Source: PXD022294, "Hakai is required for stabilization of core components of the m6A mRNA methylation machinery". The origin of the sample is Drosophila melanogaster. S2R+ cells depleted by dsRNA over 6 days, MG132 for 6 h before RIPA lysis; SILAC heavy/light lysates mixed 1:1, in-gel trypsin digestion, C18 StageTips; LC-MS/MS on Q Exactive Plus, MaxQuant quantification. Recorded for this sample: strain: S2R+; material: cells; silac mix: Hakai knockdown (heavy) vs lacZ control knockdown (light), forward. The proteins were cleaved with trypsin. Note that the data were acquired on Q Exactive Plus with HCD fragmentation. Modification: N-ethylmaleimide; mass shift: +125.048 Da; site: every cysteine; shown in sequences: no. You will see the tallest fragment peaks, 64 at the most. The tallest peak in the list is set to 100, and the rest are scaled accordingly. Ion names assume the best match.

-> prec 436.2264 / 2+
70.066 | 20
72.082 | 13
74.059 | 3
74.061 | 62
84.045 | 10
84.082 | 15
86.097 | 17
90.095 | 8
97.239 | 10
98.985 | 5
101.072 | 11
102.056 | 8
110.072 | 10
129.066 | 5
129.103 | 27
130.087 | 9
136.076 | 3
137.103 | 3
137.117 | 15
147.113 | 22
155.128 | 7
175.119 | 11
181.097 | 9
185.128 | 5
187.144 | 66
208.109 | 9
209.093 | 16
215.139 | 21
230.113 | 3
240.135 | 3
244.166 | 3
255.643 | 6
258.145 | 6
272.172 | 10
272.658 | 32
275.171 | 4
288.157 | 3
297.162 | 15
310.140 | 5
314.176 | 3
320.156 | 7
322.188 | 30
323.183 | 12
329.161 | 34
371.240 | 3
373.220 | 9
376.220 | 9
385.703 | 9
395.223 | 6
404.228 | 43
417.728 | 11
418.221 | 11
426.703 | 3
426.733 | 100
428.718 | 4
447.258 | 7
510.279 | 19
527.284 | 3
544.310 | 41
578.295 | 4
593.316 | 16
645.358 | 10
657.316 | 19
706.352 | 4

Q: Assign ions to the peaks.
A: 175.12 = y1 +R; 272.17 = y2 +P; 373.22 = y3 +T; 510.28 = y4 +H; 255.64 = y4^2+; 657.32 = y5 +M(+15.99); 329.16 = y5^2+; 385.70 = y6^2+ +I; 215.14 = b2 +TI; 593.32 = y5-CH4SO; 297.16 = y5-CH4SO^2+; 320.16 = y5-H2O^2+; 74.06 = a1; 187.14 = a2; 404.23 = prec-CH4SO^2+; 70.07 = Imm-P; 86.10 = Imm-L/I; 110.07 = Imm-H

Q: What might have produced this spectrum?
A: {"TIM(+15.99)HTPR": "99%"}

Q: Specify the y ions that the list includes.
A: y1, y2, y3, y4, y5 and y6.

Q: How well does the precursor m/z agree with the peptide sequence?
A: That is an error of +0.1 ppm, since the calculated m/z is 436.2264.